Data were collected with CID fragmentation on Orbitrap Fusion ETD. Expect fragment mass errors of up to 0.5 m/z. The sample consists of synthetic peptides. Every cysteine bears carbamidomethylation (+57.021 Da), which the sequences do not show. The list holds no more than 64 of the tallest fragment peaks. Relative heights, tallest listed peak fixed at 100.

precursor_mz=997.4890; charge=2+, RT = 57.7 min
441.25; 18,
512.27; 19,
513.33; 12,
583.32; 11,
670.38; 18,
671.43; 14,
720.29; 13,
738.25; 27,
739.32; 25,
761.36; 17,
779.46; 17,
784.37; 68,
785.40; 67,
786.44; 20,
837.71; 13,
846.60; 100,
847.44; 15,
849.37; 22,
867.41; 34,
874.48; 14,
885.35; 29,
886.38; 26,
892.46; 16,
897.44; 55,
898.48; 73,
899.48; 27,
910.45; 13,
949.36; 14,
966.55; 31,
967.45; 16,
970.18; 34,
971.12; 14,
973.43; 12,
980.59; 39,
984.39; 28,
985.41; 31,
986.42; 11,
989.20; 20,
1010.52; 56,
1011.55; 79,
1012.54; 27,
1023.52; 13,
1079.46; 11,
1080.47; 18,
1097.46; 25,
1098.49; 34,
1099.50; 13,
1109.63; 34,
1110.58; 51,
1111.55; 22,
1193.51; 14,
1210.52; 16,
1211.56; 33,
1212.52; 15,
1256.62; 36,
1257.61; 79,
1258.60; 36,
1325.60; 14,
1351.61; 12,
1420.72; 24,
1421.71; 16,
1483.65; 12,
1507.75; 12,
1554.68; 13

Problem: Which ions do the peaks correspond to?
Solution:
ion	m/z
y3	441.25
y4	512.27
y5	583.32
y6	670.38
b7-H2O	720.29
b7	738.25
y7	784.37
b8-H2O	867.41
b8	885.35
y8	897.44
b9	984.39
y9	1010.52
b10-H2O	1079.46
b10	1097.46
y10	1109.63
b11	1210.52
y11	1256.62

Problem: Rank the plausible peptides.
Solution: {"TDPSSSYFVILNSAAFFK": 0.90}

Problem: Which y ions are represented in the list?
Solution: y3, y4, y5, y6, y7, y8, y9, y10 and y11.

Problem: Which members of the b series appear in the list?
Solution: b7, b8, b9, b10 and b11.

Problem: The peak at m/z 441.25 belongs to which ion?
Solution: Identity of m/z 441.25: y3 - the last 3 residues (FFK), charge 1+.